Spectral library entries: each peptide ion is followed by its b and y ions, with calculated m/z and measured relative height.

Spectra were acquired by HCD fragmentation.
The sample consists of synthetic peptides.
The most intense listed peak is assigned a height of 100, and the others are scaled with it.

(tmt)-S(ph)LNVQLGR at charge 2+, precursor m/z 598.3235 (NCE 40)
175.119 100 y1+
232.140 35 y2+
345.224 28 y3+
397.169 29 b1+
473.283 30 y4+
572.352 32 y5+
624.296 41 b3+
686.394 40 y6+
723.364 21 b4+
799.478 50 y7+
851.423 17 b5+

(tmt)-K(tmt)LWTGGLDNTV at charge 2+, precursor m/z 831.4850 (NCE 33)
219.134 8 y2+
333.177 1 y3+
522.834 6 b5++
551.345 19 b6++
587.428 11 b1+
607.887 19 b7++
665.400 100 b8++
675.331 1 y7+
700.512 8 b2+
722.422 61 b9++
772.945 42 b10++
776.378 2 y8+
886.591 7 b3+
987.639 6 b4+
1044.661 3 b5+
1101.682 5 b6+
1214.766 4 b7+
1329.793 6 b8+
1443.836 2 b9+

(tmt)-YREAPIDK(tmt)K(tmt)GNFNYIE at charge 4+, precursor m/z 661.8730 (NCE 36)
148.060 42 y1+
261.145 28 y2+
275.171 14 b2++
339.692 20 b3++
375.211 16 b4++
393.234 3 b1+
423.737 4 b5++
477.950 2 b8+++
480.279 3 b6++
537.793 52 b7++
549.335 33 b2+
616.043 3 b10+++
654.058 9 b11+++
678.377 1 b3+
699.386 1 y14+++
703.080 7 b12+++
741.095 100 b13+++
785.953 7 y9++
795.449 46 b14+++
833.144 5 b15+++
948.535 2 y12++
984.054 1 y13++
1074.578 3 b7+
1111.138 2 b13++

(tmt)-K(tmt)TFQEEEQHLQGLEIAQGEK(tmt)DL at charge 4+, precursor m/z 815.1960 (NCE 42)
132.102 4 y1+
294.218 7 b1++
344.742 7 b2++
418.276 12 b3++
482.305 21 b4++
539.288 20 b9+++
546.826 39 b5++
576.982 5 b10+++
587.428 13 b1+
604.387 23 y3+
611.348 57 b6++
619.668 6 b11+++
638.676 7 b12+++
675.869 79 b7++
676.370 85 b13+++
688.476 4 b2+
733.429 7 y4+
739.898 100 b8++
790.451 30 y5+
808.428 11 b9++
835.544 3 b3+
918.509 8 y6+
954.523 3 y15++
963.603 3 b4+
989.547 14 y7+
1092.645 3 b5+
1102.631 5 y8+
1221.688 4 b6+
1350.731 6 b7+
1478.789 4 b8+

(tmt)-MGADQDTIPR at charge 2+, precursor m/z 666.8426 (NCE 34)
175.119 12 y1+
272.172 25 y2+
361.211 21 b1+
385.256 4 y3+
418.232 4 b2+
486.303 100 y4+
489.269 8 b3+
604.296 62 b4+
729.389 50 y6+
732.355 4 b5+
844.416 4 y7+
847.382 88 b6+
948.429 33 b7+
972.474 25 y9+
1061.513 21 b8+
1158.566 4 b9+

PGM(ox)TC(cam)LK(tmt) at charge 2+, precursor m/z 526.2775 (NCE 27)
155.081 16 b2+
302.117 52 b3+
375.723 5 y4++
376.276 100 y1+
403.165 17 b4+
449.240 33 y5++
477.751 10 y6++
489.360 71 y2+
563.195 15 b5+
649.390 65 y3+
676.279 12 b6+
750.438 75 y4+
954.495 13 y6+

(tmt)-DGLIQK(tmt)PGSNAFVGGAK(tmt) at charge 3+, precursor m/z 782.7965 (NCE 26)
345.197 30 b1+
376.276 13 y1+
402.219 6 b2+
447.313 5 y2+
504.334 13 y3+
515.303 17 b3+
557.355 100 b6++
561.356 71 y4+
605.882 2 b7++
617.343 14 y11++
628.387 19 b4+
634.392 7 b8++
660.424 38 y5+
677.908 14 b9++
734.930 30 b10++
756.445 26 b5+
770.448 48 b11++
795.972 21 y12++
807.493 26 y6+
843.983 61 b12++
860.001 20 y13++
878.530 10 y7+
893.517 52 b13++
916.543 17 y14++
922.028 8 b14++
950.538 6 b15++
973.085 4 y15++
986.057 8 b16++
992.573 5 y8+
1001.596 20 y16++
1079.605 3 y9+
1113.703 7 b6+
1136.626 2 y10+
1233.679 31 y11+

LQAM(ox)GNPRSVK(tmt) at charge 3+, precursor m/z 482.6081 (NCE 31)
242.150 18 b2+
313.187 3 b3+
376.276 2 y1+
408.269 13 y5++
465.290 2 y6++
493.801 20 y7++
562.376 2 y3+
567.319 17 y8++
602.837 100 y9++
666.866 16 y10++

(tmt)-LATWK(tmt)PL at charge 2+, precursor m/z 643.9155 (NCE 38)
229.155 12 y2+
343.254 49 b1+
414.291 33 b2+
515.339 33 b3+
529.842 100 b5++
578.368 4 b6++
586.413 20 y3+
701.418 16 b4+
772.492 11 y4+
873.540 15 y5+
944.577 18 y6+
1058.676 4 b5+

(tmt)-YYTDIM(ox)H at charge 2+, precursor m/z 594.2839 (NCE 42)
156.077 68 y1+
303.112 4 y2+
393.234 21 b1+
556.297 13 b2+
657.345 8 b3+
772.371 100 b4+
885.456 9 b5+

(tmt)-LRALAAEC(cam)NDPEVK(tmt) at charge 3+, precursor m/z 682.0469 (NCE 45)
250.181 16 b2++
285.700 5 b3++
342.242 7 b4++
343.254 13 b1+
351.223 4 y4++
376.276 100 y1+
377.760 19 b5++
413.279 16 b6++
475.344 78 y2+
477.800 27 b7++
499.355 11 b2+
557.816 7 b8++
570.393 5 b3+
604.387 44 y3+
614.837 10 b9++
672.351 19 b10++
683.477 9 b4+
701.440 73 y4+
754.514 18 b5+
816.466 4 y5+
825.551 18 b6+
930.509 4 y6+
954.593 22 b7+
1228.667 7 b9+
1343.694 14 b10+